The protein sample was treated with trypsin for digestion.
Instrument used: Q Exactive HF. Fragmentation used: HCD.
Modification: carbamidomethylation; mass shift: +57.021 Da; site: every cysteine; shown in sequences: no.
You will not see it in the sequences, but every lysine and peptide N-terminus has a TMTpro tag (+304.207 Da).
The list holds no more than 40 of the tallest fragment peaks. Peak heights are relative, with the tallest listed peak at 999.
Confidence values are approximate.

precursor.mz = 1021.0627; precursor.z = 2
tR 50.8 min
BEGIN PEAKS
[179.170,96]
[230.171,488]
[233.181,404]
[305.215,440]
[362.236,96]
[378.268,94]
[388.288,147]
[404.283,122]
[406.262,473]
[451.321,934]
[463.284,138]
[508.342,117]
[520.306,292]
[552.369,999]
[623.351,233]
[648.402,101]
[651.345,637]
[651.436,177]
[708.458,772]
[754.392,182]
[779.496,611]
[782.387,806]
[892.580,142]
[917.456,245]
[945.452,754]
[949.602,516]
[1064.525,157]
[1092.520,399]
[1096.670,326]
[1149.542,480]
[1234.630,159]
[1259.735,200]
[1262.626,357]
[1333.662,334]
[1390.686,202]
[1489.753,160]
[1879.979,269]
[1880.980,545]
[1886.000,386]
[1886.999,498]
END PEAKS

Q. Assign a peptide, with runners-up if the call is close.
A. TGGMMYFGLAGVTK (99%)

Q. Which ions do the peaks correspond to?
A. 451.321 y1; 552.369 y2; 651.436 y3; 708.458 y4; 779.496 y5; 892.580 y6; 949.602 y7; 1096.670 y8; 1259.735 y9; 406.262 b1; 463.284 b2; 520.306 b3; 651.345 b4; 782.387 b5; 945.452 b6; 1092.520 b7; 1149.542 b8; 1262.626 b9; 1333.662 b10; 1390.686 b11; 1489.753 b12; 378.268 a1; 623.351 a4; 754.392 a5; 917.456 a6; 1064.525 a7; 1234.630 a9; 305.215 whole tag

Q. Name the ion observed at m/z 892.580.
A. At m/z 892.580 the ion is y6, which denotes the last 6 residues (LAGVTK), charge 1+.